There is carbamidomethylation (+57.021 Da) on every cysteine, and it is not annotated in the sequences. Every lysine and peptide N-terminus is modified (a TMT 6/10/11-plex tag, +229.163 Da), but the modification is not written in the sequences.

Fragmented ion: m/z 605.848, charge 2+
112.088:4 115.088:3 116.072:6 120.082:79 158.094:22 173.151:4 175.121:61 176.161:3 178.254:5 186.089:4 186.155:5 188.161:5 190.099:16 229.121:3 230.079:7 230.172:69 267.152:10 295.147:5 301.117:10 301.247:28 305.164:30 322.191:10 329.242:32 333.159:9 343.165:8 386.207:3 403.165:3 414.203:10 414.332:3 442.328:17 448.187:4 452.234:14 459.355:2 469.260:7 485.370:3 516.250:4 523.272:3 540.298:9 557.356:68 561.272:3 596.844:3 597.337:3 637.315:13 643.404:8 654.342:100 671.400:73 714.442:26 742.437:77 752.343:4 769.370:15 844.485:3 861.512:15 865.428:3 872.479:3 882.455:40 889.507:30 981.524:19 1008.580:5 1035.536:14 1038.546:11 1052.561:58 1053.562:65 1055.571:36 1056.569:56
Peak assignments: {"175.121": "y1", "322.191": "y2", "469.260": "y3", "540.298": "y4", "654.342": "y5", "769.370": "y6", "882.455": "y7", "329.242": "b1", "442.328": "b2", "557.356": "b3", "671.400": "b4", "742.437": "b5", "889.507": "b6", "158.094": "y1-NH3", "305.164": "y2-NH3", "452.234": "y3-NH3", "523.272": "y4-NH3", "637.315": "y5-NH3", "752.343": "y6-NH3", "865.428": "y7-NH3", "872.479": "b6-NH3", "301.247": "a1", "414.332": "a2", "643.404": "a4", "714.442": "a5", "861.512": "a6", "596.844": "p-H2O^2", "597.337": "p-NH3^2", "186.089": "int. NA", "229.121": "int. LD", "230.079": "int. DN", "267.152": "int. FF-CO", "295.147": "int. FF", "301.117": "int. DNA", "333.159": "int. NAF", "343.165": "int. LDN", "414.203": "int. LDNA", "448.187": "int. DNAF", "112.088": "Imm-R-NH3", "120.082": "Imm-F", "230.172": "whole tag"}
Match: VLDNAFFR (prob. 0.99)
Elemental formula: C54[13C]4H88N13[15N]O14; Bond coverage: 7 of 7; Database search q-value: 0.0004; Protein's organism: Desulfitobacterium hafniense; Measured neutral mass: 1209.681 Da; Residues whose order the peaks leave open: none

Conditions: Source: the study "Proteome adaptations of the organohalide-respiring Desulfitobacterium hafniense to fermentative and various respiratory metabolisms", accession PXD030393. Origin (species): Desulfitobacterium hafniense DCB-2. Sample conditions: strain: DCB-2; material: cells; extract: OFF-Gel peptide fraction; fraction: 06. Proteins were proteolysed with trypsin. Fragmentation: HCD; instrument: Orbitrap Fusion Lumos.